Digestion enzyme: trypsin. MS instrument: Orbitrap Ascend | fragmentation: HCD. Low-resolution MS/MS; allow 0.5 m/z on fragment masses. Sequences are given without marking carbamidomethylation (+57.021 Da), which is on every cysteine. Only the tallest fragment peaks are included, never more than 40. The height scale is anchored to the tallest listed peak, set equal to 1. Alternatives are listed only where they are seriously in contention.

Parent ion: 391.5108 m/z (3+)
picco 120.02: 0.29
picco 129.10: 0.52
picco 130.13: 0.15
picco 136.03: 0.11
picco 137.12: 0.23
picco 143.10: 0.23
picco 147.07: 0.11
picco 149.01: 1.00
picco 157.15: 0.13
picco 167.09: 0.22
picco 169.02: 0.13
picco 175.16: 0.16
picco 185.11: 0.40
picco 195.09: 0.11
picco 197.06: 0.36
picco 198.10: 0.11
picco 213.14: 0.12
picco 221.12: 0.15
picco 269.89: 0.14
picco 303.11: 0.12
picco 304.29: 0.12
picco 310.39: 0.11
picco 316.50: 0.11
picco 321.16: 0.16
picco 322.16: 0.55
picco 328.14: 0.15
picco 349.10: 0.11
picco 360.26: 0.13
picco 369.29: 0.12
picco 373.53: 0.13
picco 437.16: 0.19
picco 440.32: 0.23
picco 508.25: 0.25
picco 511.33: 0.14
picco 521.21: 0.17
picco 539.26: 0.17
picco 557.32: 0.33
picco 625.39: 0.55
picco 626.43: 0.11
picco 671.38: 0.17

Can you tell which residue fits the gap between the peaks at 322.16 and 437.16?
It works out to 115.00, which fits aspartate (D) (residue mass 115.03).

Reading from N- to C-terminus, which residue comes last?
That is arginine (R).

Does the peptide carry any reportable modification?
Yes, the following: a heavy SILAC label on R10.

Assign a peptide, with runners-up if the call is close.
EGTETFADHR(+10)
Confidence: 99%

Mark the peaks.
immonium F (120.02) | y1-H2O (167.09) | b2-H2O (169.02) | y1 (185.11) | y2 (322.16) | y5²⁺ (328.14) | y3 (437.16) | y4 (508.25)

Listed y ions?
y1, y2, y3, y4 and y5.